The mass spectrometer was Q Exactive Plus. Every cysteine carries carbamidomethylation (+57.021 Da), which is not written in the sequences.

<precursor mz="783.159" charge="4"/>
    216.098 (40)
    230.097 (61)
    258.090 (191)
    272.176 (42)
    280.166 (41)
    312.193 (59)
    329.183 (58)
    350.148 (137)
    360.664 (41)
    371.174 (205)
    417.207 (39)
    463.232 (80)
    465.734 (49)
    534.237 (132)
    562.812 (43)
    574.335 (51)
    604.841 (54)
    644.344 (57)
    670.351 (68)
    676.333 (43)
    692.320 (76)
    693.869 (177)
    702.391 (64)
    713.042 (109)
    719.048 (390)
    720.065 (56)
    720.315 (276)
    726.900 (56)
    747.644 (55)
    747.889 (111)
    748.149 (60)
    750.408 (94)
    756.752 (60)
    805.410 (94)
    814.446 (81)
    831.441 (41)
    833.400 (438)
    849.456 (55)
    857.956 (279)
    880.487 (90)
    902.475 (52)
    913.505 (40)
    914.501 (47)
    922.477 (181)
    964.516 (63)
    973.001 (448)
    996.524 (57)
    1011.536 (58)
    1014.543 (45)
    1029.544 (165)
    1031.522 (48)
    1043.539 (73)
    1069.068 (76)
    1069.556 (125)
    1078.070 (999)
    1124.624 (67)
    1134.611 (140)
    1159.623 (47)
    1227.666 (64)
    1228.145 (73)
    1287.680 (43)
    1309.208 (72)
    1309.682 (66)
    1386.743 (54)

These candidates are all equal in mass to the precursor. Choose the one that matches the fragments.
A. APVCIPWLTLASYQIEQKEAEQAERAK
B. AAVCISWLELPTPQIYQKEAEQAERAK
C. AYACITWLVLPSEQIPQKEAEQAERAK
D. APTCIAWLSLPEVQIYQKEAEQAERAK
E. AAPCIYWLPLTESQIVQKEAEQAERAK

Best fit: E

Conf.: 99%
Interpreted peaks:
ion	m/z
y5	574.34
y6 +Q	702.39
y7 +E	831.44
y8 +A	902.48
y9 +E	1031.52
y10 +K	1159.62
y11 +Q	1287.68
y11(2+)	644.34
y12 +V	1386.74
y12(2+)	693.87
y13(2+) +I	750.41
y14(2+) +Q	814.45
y15(2+) +S	857.96
y16(2+) +E	922.48
y17(2+) +T	973.00
y18(2+) +L	1029.54
y19(2+) +P	1078.07
y19(3+)	719.05
y20(2+) +L	1134.61
y20(3+)	756.75
y21(2+) +W	1227.67
y22(2+) +Y	1309.21
y25(3+) +PCI	996.52
y25(4+)	747.64
b6	676.33
y14-18(2+)	805.41
y15-17(2+)	849.46
y16-18(2+)	913.51
y17-17(2+)	964.52
y19-18(2+)	1069.07
y19-17(2+)	1069.56
int. SQ	216.10
int. PC-28	230.10
int. PC	258.09
int. PLT	312.19
int. SQI	329.18
int. YW	350.15
int. PCI	371.17
int. IYW	463.23
int. PCIY	534.24
int. PCIYW	720.32
int. PCIYWL	833.40
y25(4+) 13C	747.89
y25(4+) 13C2	748.15